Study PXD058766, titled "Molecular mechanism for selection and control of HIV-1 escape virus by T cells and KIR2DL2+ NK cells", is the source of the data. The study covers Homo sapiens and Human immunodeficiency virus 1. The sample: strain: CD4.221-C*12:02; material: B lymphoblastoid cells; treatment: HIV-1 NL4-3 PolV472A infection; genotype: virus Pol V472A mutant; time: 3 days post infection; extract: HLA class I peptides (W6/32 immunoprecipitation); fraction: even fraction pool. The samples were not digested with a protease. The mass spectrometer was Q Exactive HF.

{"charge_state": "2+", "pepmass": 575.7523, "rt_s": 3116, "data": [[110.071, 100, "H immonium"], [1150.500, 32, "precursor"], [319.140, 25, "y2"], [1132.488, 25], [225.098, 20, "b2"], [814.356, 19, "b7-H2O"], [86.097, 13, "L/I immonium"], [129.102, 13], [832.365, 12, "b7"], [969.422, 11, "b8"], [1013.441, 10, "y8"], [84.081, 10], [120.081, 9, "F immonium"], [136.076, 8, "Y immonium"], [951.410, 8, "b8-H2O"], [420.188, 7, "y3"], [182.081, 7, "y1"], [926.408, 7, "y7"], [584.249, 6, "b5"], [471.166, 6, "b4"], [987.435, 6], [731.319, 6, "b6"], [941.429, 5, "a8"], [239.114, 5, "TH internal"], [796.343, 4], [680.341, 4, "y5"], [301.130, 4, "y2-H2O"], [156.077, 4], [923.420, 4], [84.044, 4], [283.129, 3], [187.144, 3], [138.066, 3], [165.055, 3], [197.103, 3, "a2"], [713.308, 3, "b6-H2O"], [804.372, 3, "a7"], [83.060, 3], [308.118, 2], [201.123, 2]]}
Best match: HSMDIFTHY
Match confidence: 99%
Modifications: none
Formula: C52H71N13O15S
Calculated mass: 1149.4913 Da
Mass error: -1.1 ppm
Share of listed intensity explained: 79%
Bonds covered: 7 of 8
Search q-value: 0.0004
From protein: Lysyl oxidase homolog 3 (LOXL3, P58215)
Taxon: Homo sapiens
Precursor neutral mass: 1149.490 Da
Order not shown by the fragments: M3-D4